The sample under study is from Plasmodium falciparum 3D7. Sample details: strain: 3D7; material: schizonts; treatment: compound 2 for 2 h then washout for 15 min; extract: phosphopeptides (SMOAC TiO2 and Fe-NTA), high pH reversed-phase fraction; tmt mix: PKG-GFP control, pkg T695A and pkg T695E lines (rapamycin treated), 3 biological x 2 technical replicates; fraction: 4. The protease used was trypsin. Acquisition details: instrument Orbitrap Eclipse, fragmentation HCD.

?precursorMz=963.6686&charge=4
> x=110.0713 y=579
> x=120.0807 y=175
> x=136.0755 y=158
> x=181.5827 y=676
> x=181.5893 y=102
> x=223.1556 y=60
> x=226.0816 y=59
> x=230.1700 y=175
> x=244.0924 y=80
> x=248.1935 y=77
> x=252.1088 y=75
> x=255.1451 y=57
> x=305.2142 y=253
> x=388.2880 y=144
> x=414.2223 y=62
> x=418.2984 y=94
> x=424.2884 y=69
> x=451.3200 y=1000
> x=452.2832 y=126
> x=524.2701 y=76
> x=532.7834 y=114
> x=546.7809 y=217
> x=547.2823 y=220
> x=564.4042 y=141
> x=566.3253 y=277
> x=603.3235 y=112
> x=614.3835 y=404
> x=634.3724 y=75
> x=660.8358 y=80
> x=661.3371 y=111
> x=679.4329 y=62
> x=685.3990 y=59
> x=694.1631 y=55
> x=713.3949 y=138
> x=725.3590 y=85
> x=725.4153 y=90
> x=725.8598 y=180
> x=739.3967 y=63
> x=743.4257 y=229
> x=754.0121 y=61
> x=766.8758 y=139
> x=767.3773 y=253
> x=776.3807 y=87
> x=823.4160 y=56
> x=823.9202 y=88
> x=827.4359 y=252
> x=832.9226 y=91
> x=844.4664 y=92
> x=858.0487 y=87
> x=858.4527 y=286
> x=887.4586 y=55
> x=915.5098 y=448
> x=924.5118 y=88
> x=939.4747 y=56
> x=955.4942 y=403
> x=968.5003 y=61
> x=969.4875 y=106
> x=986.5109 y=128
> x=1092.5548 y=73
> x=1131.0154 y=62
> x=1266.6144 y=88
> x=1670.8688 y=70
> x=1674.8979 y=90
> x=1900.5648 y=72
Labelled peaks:
451.3200	y1 +K[TMTpro]
614.3835	y2 +Y
743.4257	y3 +E
858.4527	y4 +D
986.5109	y5 +Q
452.2832	b1 +[TMTpro]-F
566.3253	b2 +N
713.3949	b3 +F
827.4359	b4 +N
955.4942	b5 +Q
1092.5548	b6 +H
546.7809	b6++
603.3235	b7++ +I
660.8358	b8++ +D
725.3590	b9++ +E
725.4153	y3-H2O
968.5003	y5-H2O
969.4875	y5-NH3
766.8758	b10-H3PO4++
823.4160	b11-H3PO4++
424.2884	a1
685.3990	a3
226.0816	int EN-H2O
244.0924	int EN
252.1088	int HN
110.0713	Imm-H
120.0807	Imm-F
136.0755	Imm-Y
305.2142	tag ion
547.2823	b6++ M+1
661.3371	b8++ M+1
767.3773	b10-H3PO4++ M+1
823.9202	b11-H3PO4++ M+1
Sequence: [TMTpro]-FNFNQHIDET[Phospho]IHNS[Phospho]C[Carbamidomethyl]DENSVQDEYK[TMTpro]
ID confidence: 0.65
Alternative assignments: [TMTpro]-FNFNQHIDET[Phospho]IHNSC[Carbamidomethyl]DENS[Phospho]VQDEYK[TMTpro] (confidence 0.30)
Protein match: Uncharacterized protein (PF3D7_0703900, A0A143ZY62) | Organism: Plasmodium falciparum